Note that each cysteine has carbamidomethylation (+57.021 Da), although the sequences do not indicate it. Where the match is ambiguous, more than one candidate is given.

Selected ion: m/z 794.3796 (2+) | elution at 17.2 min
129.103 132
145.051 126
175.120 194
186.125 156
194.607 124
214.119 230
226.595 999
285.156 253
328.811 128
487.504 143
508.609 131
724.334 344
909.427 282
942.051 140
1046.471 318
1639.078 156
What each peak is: 175.120 [y1], 186.125 [a2], 214.119 [b2], 285.156 [b3], 724.334 [y6], 909.427 [y8], 1046.471 [y9]
Best match: NVAAWHNAPHAEDR (prob. 0.90)
PTMs: none | Chemical formula: C68H98N24O21 | Theoretical neutral mass: 1586.7338 Da | Precursor error: +6.8 ppm | Intensity explained: 46% | Bonds covered: 6 of 13 | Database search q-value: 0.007

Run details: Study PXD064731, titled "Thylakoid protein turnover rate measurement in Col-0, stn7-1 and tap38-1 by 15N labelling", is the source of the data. Sample from Arabidopsis thaliana. The sample: strain: Col-0; genotype: wild type; treatment: 15N metabolic labelling. Digestion: trypsin. Setup: Orbitrap Exploris 240, HCD.